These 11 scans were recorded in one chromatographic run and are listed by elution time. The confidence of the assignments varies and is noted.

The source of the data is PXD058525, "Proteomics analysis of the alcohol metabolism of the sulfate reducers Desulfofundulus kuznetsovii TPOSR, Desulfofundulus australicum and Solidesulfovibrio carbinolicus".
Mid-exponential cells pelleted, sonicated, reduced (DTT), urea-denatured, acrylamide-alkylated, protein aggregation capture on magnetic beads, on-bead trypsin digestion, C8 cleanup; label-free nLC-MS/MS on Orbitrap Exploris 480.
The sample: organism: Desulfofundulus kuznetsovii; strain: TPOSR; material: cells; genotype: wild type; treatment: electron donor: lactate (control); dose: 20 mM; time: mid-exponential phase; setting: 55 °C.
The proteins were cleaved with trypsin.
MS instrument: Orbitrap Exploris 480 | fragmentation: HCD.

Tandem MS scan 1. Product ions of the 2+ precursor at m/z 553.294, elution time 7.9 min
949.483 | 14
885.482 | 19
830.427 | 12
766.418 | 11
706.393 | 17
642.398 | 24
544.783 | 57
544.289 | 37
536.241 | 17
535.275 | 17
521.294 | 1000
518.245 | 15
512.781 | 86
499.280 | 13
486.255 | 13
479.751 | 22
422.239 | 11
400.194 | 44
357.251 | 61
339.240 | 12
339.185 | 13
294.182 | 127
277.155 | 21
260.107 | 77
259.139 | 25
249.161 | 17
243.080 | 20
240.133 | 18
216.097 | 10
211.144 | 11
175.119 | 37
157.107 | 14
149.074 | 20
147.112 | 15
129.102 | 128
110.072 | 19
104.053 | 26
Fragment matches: 104.053 is immonium M, 157.107 is y1-H2O, 175.119 is y1, 259.139 is y2-NH3, 400.194 is b3, 521.294 is p-CH4SO++, 544.289 is p-H2O++, 544.783 is p-NH3++, 642.398 is y6-CH4SO, 706.393 is y6, 766.418 is b7-CH4SO, 830.427 is b7, 885.482 is y8-CH4SO, 949.483 is y8
Plausible peptides:
1) RQDLM[Oxidation]GITR (prob. 70%)

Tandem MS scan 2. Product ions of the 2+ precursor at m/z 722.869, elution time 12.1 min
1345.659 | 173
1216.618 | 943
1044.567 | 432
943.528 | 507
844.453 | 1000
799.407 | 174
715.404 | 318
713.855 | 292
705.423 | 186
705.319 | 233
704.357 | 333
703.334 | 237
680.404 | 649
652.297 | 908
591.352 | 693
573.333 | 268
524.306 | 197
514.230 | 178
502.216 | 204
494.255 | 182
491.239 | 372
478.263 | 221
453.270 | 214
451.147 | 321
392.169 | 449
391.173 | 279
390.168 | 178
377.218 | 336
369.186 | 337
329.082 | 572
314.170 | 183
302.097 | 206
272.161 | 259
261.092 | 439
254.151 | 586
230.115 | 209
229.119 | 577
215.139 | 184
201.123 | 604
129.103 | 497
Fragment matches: 201.123 is a2, 229.119 is b2, 230.115 is y3-H2O, 302.097 is internal EGD, 502.216 is b5, 713.855 is p-H2O++, 715.404 is y7, 844.453 is y8, 943.528 is y9, 1044.567 is y10, 1216.618 is y12, 1345.659 is y13
Plausible peptides:
1) VEGDTVETRPIAGT (prob. 90%)
Explained intensity: 36% | Protein: Anthranilate synthase component 1 (SAMN02745219_02008, A0A1M6HGA7) | Residues whose order the peaks leave open: G3-D4, T8-T14

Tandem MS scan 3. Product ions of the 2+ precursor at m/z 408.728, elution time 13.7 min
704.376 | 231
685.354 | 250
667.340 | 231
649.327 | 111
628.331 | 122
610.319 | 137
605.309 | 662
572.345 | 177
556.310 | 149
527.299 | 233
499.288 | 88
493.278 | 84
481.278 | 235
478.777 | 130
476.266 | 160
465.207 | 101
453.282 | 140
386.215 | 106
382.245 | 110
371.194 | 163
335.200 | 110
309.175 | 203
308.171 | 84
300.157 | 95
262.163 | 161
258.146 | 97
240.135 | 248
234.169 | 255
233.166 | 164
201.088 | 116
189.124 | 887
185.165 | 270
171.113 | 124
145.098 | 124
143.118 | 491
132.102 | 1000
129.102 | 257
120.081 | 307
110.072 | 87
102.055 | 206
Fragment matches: 102.055 is immonium E, 132.102 is y1, 171.113 is y2-H2O, 189.124 is y2, 240.135 is b2-H2O, 258.146 is b2, 300.157 is y3-H2O, 371.194 is y4-H2O, 481.278 is b5-H2O, 499.288 is b5, 610.319 is b6-H2O, 628.331 is b6, 667.340 is b7-H2O, 685.354 is b7
Plausible peptides:
1) KEGLAEGL (prob. 95%)
Explained intensity: 44% | Protein: Predicted transposase YdaD (SAMN02745218_01742, A0A1M4ZY65) | Residues whose order the peaks leave open: K1-E2, G3-A5

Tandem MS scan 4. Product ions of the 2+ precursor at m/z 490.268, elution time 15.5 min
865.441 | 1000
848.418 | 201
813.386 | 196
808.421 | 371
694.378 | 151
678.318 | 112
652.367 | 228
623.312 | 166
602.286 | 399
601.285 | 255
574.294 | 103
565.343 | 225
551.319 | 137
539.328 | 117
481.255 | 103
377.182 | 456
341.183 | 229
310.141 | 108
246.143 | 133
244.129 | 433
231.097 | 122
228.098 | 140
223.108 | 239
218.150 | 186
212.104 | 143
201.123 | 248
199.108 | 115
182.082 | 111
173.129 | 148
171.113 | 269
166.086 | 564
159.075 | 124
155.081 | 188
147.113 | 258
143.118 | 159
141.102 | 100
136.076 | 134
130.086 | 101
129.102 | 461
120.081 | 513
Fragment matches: 120.081 is immonium F, 129.102 is y1-H2O, 130.086 is y1-NH3, 143.118 is a2, 147.113 is y1, 171.113 is b2, 201.123 is y2-NH3, 218.150 is y2, 481.255 is p-NH3++, 694.378 is y6, 808.421 is y7, 848.418 is y8-NH3, 865.441 is y8
Plausible peptides:
1) LGNESFLAK isolated at M+1 (prob. 99%)
Explained intensity: 43% | Protein: Valine--tRNA ligase (valS, A0A1M6FKP0) | Residues whose order the peaks leave open: E4-L7

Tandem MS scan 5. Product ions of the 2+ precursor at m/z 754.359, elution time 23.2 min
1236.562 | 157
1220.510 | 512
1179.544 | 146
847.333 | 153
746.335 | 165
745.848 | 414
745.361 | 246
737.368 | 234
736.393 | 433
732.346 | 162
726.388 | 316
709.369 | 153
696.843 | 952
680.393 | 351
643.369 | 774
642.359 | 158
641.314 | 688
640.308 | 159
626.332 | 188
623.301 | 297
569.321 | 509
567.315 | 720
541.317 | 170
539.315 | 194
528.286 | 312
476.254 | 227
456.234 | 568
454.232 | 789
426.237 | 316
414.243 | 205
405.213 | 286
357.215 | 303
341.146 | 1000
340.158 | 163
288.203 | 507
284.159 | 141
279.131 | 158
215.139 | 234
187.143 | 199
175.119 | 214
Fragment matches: 175.119 is y1, 288.203 is y2, 643.369 is y5-H2O, 696.843 is y11++, 745.361 is p-H2O++, 745.848 is p-NH3++, 847.333 is b7, 1220.510 is b10, 1236.562 is y10
Plausible peptides:
1) DRDTTEELMELR (prob. 65%)

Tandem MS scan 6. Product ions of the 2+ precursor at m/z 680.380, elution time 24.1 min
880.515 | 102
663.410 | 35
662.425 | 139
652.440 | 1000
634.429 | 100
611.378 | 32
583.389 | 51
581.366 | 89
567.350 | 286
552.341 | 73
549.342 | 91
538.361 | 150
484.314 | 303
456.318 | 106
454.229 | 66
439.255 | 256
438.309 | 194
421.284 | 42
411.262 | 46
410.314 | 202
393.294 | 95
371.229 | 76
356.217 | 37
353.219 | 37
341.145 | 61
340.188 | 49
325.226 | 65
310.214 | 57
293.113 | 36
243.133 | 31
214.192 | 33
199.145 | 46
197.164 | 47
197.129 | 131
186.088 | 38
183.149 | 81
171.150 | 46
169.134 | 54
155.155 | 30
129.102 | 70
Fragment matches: 171.150 is a2, 199.145 is b2, 293.113 is y2-NH3, 880.515 is b8
Plausible peptides:
1) VVVKPEVELGQY (prob. 50%)

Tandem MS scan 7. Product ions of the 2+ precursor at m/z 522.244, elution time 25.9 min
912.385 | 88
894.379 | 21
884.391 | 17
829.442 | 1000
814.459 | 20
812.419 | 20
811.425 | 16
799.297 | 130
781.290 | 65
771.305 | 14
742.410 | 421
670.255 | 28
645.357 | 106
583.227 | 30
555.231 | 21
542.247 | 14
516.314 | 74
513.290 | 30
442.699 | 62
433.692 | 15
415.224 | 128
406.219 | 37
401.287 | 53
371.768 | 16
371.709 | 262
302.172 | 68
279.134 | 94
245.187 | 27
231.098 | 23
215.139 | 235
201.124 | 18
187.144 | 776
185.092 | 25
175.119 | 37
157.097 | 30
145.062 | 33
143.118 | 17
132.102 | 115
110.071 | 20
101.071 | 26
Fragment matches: 110.071 is immonium H, 132.102 is y1, 145.062 is b2, 245.187 is y2, 555.231 is a5, 583.227 is b5, 670.255 is b6, 771.305 is a7, 781.290 is b7-H2O, 799.297 is b7, 884.391 is a8, 894.379 is b8-H2O, 912.385 is b8
Plausible peptides:
1) SGDWHSELL (prob. 85%)
Explained intensity: 14% | Residues whose order the peaks leave open: S1-G2, D3-H5

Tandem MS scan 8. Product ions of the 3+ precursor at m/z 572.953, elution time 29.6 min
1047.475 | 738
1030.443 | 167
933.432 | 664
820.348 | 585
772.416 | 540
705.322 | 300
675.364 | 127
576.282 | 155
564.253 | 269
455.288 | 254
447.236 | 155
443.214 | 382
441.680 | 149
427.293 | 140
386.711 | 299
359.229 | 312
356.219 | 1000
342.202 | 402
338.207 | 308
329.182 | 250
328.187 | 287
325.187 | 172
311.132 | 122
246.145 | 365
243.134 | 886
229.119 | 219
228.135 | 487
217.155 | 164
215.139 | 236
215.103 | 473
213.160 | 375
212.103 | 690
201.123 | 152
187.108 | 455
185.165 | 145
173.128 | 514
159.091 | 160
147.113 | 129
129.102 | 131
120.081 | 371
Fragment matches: 120.081 is immonium F, 129.102 is y1-H2O, 147.113 is y1, 173.128 is a2, 201.123 is b2, 329.182 is b3, 386.711 is y6++, 675.364 is y5, 772.416 is y6
Plausible peptides:
1) SIQEEGPGFPFFHPK (prob. 85%)
Explained intensity: 18% | Residues whose order the peaks leave open: S1-I2, E4-F9, F11-P14

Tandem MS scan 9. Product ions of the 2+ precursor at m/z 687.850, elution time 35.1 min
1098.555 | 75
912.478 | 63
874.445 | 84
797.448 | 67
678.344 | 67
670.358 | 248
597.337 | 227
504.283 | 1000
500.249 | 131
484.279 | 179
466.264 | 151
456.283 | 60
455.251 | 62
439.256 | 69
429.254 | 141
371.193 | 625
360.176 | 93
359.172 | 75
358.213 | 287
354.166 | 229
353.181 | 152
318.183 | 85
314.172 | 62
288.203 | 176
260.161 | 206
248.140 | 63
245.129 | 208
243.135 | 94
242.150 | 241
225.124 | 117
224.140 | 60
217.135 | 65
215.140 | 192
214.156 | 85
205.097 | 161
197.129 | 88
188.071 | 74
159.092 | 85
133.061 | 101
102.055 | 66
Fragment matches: 159.092 is immonium W, 248.140 is a2, 288.203 is y2, 597.337 is y5, 678.344 is p-H2O++, 797.448 is y7, 912.478 is y8, 1098.555 is y9
Plausible peptides:
1) QFWDSLPPDIR isolated at M+1 (prob. 90%)
Explained intensity: 13% | Protein: C4-dicarboxylate-binding protein DctP (SAMN02745219_01625, A0A1M6G534) | Residues whose order the peaks leave open: Q1-F2, S5-L6, P7-D9, I10-R11

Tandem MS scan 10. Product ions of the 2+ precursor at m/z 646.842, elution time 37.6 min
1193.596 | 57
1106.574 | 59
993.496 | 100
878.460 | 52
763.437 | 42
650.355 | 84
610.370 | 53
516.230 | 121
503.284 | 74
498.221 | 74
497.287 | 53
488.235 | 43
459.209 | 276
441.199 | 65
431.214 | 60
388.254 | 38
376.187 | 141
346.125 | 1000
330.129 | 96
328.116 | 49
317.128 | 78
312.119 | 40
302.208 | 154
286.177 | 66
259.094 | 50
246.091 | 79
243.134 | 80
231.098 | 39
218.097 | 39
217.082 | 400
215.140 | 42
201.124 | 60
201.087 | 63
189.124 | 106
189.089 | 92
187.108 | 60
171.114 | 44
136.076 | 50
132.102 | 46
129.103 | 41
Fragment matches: 129.103 is y1-H2O, 187.108 is b2, 388.254 is y3, 431.214 is y7-NH3++, 488.235 is y8-H2O++, 503.284 is y4, 650.355 is y5, 763.437 is y6, 878.460 is y7, 993.496 is y8, 1106.574 is y9, 1193.596 is y10
Plausible peptides:
1) VSLDDLFN[Deamidated]QIK (prob. 90%)
2) VSLDDLFNQ[Deamidated]IK (prob. 5%)
The site of the modification is ambiguous.
Explained intensity: 17% | Protein: Translation initiation factor IF-2 (infB, A0A1M6B4N7) | Residues whose order the peaks leave open: Q9-K11

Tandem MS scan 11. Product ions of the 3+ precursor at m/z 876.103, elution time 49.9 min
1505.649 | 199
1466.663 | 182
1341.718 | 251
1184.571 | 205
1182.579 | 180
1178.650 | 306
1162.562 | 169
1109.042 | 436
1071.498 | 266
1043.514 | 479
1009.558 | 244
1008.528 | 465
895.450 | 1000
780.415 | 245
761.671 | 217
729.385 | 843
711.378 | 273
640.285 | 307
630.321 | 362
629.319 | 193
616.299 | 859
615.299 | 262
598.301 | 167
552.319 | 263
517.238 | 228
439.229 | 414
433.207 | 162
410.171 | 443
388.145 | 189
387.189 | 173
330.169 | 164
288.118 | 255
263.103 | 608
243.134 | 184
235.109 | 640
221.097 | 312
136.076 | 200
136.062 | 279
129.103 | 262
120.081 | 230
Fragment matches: 120.081 is immonium F, 136.076 is immonium Y, 235.109 is a2, 263.103 is b2, 288.118 is internal SAQ[Deamidated], 410.171 is b3, 439.229 is y3, 552.319 is y4, 780.415 is y6, 895.450 is y7, 1008.528 is y8, 1043.514 is y18++, 1109.042 is y19++, 1178.650 is y10, 1182.579 is y20++, 1341.718 is y11, 1505.649 is b13
Plausible peptides:
1) DFFMSAQ[Deamidated]EAKEYGIIDEVLTYR (prob. 90%)
Explained intensity: 50% | Protein: ATP-dependent Clp protease proteolytic subunit (clpP, A0A1M4X140) | Residues whose order the peaks leave open: D1-F2, S5-E11, E17-V18, T20-R22